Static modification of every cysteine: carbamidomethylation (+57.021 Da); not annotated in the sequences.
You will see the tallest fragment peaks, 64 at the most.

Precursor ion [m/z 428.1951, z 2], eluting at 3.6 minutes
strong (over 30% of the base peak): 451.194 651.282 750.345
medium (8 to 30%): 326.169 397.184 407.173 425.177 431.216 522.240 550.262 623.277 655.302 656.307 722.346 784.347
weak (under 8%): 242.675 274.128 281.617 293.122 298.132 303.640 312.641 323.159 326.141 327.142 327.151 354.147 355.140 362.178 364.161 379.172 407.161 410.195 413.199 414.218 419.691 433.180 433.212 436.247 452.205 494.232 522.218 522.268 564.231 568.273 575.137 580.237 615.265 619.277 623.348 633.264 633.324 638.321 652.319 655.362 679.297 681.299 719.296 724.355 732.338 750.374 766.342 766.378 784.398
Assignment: AESHPEVS (0.99)
Chemical formula: C35H54N10O15; Monoisotopic mass: 854.3770 Da; Error: -1.6 ppm; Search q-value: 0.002; Protein match: Mucin-5AC (MUC5AC, P98088); Protein's organism: Homo sapiens; Order not fixed by the main ion series: none
Fragment annotation: 651.282: b6, 750.345: b7, 451.194: internal ESHP, 722.346: a7, 425.177: b4, 397.184: a4, 431.216: y4, 784.347: y7, 522.240: b5, 623.277: a6, 655.302: y6, 550.262: y5-H2O, 407.173: b4-H2O, 413.199: y4-H2O, 419.691: precursor-NH3 2+, 364.161: internal HPE, 766.342: y7-H2O, 326.141: b6 2+, 633.264: b6-H2O, 568.273: y5, 732.338: b7-H2O

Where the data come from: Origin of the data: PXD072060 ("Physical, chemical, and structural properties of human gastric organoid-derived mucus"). Species listed for the study: Homo sapiens and Sus scrofa domesticus. Peptides were generated by digestion with trypsin. MS instrument: Bruker Daltonics timsTOF series.